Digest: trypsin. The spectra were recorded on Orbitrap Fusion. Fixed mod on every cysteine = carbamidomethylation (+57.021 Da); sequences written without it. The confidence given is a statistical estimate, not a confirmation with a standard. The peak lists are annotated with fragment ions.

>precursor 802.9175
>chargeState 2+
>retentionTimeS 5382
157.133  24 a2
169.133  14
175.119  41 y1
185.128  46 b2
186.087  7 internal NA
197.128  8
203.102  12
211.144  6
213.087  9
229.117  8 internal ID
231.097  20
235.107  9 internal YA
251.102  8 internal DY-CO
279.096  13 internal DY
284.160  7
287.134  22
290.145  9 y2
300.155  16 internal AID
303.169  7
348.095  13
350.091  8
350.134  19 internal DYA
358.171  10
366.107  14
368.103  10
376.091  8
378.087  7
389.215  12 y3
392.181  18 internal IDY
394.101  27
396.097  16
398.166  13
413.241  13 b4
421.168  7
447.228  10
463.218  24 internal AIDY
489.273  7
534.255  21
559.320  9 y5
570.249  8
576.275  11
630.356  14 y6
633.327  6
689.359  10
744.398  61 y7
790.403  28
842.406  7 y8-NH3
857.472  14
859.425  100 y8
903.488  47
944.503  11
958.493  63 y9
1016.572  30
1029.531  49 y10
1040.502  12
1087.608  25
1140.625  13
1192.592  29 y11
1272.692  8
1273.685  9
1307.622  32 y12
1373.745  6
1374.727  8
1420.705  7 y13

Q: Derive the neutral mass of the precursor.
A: 1603.820 Da [(m/z − 1.00728) × 2].

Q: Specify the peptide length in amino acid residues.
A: Length: 15 residues.

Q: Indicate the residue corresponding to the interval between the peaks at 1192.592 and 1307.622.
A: Delta = 115.030; match: aspartate (D) (residue mass 115.027).

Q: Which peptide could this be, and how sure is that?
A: LAIDYAVN(deam)NAGIVDR [high]

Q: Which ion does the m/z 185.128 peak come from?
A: Identity of m/z 185.128: b2 - the first 2 residues (LA), charge 1+.

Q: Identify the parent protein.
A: Oligopeptide/dipeptide ABC transporter, periplasmic substrate-binding protein (SPO3774, Q5LLZ1, Ruegeria pomeroyi), residues 295 to 309.